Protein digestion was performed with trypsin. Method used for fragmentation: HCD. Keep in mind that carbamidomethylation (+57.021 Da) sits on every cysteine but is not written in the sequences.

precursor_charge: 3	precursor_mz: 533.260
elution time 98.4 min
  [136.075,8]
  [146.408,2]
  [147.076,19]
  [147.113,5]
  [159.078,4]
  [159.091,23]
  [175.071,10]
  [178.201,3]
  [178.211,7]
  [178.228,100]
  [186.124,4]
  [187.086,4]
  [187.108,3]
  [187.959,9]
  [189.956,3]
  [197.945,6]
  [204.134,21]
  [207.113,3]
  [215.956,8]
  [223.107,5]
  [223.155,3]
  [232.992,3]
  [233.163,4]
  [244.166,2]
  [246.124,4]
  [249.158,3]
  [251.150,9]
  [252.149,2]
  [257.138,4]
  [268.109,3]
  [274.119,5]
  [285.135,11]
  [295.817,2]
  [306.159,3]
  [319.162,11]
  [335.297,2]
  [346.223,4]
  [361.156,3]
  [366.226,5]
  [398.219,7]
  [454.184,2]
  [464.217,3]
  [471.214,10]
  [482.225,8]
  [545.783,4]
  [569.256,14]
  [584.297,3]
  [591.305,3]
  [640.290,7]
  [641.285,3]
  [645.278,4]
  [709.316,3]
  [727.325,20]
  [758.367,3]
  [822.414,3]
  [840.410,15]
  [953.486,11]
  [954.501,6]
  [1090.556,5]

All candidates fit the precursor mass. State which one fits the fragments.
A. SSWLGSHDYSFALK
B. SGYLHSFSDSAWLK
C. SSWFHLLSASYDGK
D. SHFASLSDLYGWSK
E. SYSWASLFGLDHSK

Selected: C, SSWFHLLSASYDGK.

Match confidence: near certain, 99%
Annotation: 136.075 -> Y immonium; 147.076 -> a2; 147.113 -> y1; 159.078 -> internal SA; 159.091 -> W immonium; 175.071 -> b2; 186.124 -> y2-H2O; 187.108 -> y2-NH3; 204.134 -> y2; 223.155 -> internal HL-CO; 246.124 -> internal SW-CO; 251.150 -> internal HL; 274.119 -> internal SW; 285.135 -> y5++; 319.162 -> y3; 361.156 -> b3; 398.219 -> internal FHL; 464.217 -> y4-H2O; 471.214 -> internal WFH; 482.225 -> y4; 545.783 -> y10++; 569.256 -> y5; 584.297 -> internal WFHL; 640.290 -> y6; 645.278 -> b5; 709.316 -> y7-H2O; 727.325 -> y7; 758.367 -> b6; 840.410 -> y8; 953.486 -> y9; 1090.556 -> y10